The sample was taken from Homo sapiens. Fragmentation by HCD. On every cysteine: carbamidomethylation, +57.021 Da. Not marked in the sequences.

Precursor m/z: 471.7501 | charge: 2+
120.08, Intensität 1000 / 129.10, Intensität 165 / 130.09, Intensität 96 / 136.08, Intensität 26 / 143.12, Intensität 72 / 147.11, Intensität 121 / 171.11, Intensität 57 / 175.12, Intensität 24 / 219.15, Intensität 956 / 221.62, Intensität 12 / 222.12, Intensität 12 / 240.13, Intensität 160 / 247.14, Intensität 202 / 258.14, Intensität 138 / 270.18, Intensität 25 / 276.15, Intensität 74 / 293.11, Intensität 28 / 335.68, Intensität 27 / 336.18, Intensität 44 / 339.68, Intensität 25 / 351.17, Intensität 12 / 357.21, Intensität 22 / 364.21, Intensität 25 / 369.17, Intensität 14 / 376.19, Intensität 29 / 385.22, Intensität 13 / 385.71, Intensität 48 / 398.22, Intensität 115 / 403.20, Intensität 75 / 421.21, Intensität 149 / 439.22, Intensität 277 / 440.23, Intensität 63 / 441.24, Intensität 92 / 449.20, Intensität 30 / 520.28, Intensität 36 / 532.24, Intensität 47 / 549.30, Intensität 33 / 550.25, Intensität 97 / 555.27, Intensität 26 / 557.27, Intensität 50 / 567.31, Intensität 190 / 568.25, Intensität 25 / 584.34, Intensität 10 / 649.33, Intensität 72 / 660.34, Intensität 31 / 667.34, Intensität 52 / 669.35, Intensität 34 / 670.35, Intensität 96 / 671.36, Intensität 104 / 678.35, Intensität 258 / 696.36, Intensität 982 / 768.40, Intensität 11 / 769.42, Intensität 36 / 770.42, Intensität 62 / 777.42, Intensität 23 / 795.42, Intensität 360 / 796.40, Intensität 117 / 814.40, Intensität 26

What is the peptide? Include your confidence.
FVEKYEK (99%)

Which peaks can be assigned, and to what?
[(147.11, "y1"), (276.15, "y2"), (439.22, "y3"), (567.31, "y4"), (696.36, "y5"), (795.42, "y6"), (398.22, "y6++"), (247.14, "b2"), (376.19, "b3"), (667.34, "b5"), (129.10, "y1-H2O"), (130.09, "y1-NH3"), (258.14, "y2-H2O"), (421.21, "y3-H2O"), (549.30, "y4-H2O"), (678.35, "y5-H2O"), (339.68, "y5-H2O++"), (777.42, "y6-H2O"), (219.15, "a2"), (293.11, "internal-YE"), (357.21, "internal-VEK"), (520.28, "internal-VEKY"), (550.25, "internal-EKYE"), (120.08, "F immonium"), (136.08, "Y immonium")]